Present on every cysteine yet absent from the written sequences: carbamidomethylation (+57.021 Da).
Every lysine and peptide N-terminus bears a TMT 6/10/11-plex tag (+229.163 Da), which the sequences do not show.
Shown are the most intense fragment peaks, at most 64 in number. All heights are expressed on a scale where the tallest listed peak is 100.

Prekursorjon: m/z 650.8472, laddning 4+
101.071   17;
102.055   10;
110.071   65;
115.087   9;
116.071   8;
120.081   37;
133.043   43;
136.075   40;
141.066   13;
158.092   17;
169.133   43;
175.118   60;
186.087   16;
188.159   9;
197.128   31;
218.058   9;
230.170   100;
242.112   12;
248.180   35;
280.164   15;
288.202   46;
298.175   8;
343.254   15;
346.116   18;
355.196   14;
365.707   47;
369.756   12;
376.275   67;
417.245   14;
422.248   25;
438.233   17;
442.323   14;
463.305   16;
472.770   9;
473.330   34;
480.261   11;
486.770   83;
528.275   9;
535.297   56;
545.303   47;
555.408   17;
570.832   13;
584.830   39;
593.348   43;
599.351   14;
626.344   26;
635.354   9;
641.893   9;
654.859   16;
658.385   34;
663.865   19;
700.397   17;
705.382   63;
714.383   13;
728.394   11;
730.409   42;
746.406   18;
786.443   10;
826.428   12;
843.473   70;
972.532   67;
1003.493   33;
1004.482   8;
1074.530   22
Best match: SYLHLEPVTGTVACGQIQEIR [99%]
Modifications: only the fixed ones
Molecular formula: C111[13C]4H187N30[15N]O35S
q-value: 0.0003
Protein: Pregnancy zone protein-like (PZP, A0ABI7YCX2)
Organism: Felis catus
Peak identities: tag ion 230.170 | b6 2+ 486.770 | y7 843.473 | b6 972.532 | imm H 110.071 | b11-H2O 2+ 705.382 | y1 175.118 | b7 2+ 535.297 | b4 2+ 365.707 | y4 545.303 | y2 288.202 | imm C(cam) 133.043 | int PV-CO 169.133 | b3 593.348 | b4 730.409 | imm Y 136.075 | b8 2+ 584.830 | y5 658.385 | y8 1003.493 | int PV 197.128 | b9-H2O 2+ 626.344 | b5 2+ 422.248 | y9 1074.530 | b10 2+ 663.865 | int CGQ 346.116 | y1-NH3 158.092 | imm Q 101.071 | int GQ 186.087 | b10-H2O 2+ 654.859 | int PVT-H2O 280.164 | y3 417.245 | int PVTG 355.196 | b11 2+ 714.383 | b2 480.261 | y6 786.443 | imm E 102.055 | b9 2+ 635.354 | int CG 218.058 | y4-NH3 528.275 | int PVT 298.175

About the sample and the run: Biological source: Felis catus. Conditions of this sample: material: serum. Digestion protease: trypsin. Instrument | Q Exactive.